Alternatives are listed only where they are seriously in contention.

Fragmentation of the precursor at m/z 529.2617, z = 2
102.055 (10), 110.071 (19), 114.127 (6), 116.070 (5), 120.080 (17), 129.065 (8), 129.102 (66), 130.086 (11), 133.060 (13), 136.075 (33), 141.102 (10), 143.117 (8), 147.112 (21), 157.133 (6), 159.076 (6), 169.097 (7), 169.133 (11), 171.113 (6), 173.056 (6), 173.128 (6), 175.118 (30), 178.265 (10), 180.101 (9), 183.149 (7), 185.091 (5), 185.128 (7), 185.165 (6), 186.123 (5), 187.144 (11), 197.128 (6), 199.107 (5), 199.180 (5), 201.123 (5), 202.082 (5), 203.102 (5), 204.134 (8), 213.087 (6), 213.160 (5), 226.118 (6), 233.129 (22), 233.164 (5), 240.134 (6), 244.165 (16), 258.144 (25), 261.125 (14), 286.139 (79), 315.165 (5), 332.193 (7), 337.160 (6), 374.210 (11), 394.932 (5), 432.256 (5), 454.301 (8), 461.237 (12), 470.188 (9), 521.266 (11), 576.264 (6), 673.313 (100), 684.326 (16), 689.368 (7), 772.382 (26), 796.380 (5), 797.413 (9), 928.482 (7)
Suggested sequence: DGIVPDEQGK [very high]
Modifications: none; Monoisotopic mass: 1056.5088 Da; Error: +0.1 ppm; Matched intensity: 48%; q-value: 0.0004; Observed mass: 1056.509 Da
Peaks accounted for:
- 673.313: y(6)
- 286.139: b(3)
- 129.102: y(1)-H2O
- 772.382: y(7)
- 258.144: a(3)
- 147.112: y(1)
- 461.237: y(4)
- 130.086: y(1)-NH3
- 102.055: Imm-E
- 470.188: int. PDEQ
- 204.134: y(2)
- 332.193: y(3)
- 337.160: y(6)++
- 576.264: y(5)
- 173.056: b(2)
- 315.165: y(3)-NH3
- 186.123: y(2)-H2O

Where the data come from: Proteolysis was carried out with trypsin. The instrument was Orbitrap Fusion Lumos, and the fragmentation method was HCD.